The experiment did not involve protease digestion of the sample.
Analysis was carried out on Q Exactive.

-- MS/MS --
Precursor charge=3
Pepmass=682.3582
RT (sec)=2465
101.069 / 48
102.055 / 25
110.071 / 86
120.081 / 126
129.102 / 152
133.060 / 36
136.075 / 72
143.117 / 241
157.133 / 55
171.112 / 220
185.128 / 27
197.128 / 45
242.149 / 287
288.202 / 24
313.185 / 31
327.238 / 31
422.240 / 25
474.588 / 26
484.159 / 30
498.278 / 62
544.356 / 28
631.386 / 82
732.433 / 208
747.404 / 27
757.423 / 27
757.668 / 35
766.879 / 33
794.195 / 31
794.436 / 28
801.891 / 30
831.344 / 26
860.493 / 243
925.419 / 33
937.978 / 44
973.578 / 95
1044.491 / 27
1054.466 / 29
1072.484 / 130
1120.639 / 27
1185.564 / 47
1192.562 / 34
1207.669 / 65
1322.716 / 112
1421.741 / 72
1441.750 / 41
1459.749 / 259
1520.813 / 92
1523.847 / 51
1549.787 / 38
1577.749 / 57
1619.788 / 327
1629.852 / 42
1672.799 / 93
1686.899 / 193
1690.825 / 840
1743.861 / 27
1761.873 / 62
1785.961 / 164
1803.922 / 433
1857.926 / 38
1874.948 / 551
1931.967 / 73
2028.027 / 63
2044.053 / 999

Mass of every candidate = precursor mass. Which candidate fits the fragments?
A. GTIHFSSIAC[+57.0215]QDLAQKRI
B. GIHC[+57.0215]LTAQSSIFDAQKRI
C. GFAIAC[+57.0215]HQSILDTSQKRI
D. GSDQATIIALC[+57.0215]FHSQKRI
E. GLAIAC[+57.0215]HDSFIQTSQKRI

Option E.

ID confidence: high
Fragment assignments: {"1690.825": "y14", "1874.948": "y16", "1803.922": "y15", "1619.788": "y13", "242.149": "b3", "1459.749": "y12", "860.493": "y7", "143.117": "a2", "171.112": "b2", "732.433": "y6", "1072.484": "b10", "120.081": "immonium F", "973.578": "y8", "110.071": "immonium H", "631.386": "y5", "1207.669": "y10", "157.133": "int LA-28", "101.069": "immonium Q", "1185.564": "b11", "937.978": "y16(2+)", "1441.750": "y12-18", "1857.926": "y16-17", "925.419": "b9", "484.159": "int AC[+57.0215]HD", "801.891": "y13-17(2+)", "1054.466": "b10-18", "544.356": "y4", "1044.491": "a10", "185.128": "int LA", "1120.639": "y9", "422.240": "y7-17(2+)", "288.202": "y2"}